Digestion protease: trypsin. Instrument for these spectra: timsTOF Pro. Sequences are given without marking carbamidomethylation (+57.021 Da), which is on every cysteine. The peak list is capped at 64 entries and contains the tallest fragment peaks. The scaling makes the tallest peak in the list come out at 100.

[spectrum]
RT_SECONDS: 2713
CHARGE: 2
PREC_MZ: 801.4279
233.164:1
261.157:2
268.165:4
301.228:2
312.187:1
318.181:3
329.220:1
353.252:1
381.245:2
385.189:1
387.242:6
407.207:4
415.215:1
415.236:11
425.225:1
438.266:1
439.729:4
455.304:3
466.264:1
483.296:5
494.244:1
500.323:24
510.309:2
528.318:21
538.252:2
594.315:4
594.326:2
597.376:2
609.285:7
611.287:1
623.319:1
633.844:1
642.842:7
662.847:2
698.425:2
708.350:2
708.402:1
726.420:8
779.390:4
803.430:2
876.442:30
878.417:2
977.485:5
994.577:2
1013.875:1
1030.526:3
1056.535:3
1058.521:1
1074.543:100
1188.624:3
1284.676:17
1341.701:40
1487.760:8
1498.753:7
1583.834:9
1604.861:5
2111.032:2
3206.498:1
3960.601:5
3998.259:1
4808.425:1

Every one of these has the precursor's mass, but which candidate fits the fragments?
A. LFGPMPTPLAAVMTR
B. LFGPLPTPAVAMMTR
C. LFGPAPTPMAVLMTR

Option B: LFGPLPTPAVAMMTR.

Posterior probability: 99%
What each peak is:
  233.164 a2
  261.157 b2
  268.165 GPL internal
  318.181 b3
  407.207 y3
  415.236 b4
  466.264 PTPAV internal
  500.323 a5
  510.309 b5-H2O
  528.318 b5
  538.252 y4
  594.315 y11^2
  609.285 y5
  633.844 y12-H2O^2
  642.842 y12^2
  662.847 y13-NH3^2
  698.425 a7
  708.350 y6
  708.402 b7-H2O
  726.420 b7
  779.390 y7
  876.442 y8
  977.485 y9
  1056.535 y10-H2O
  1074.543 y10
  1284.676 y12
  1341.701 y13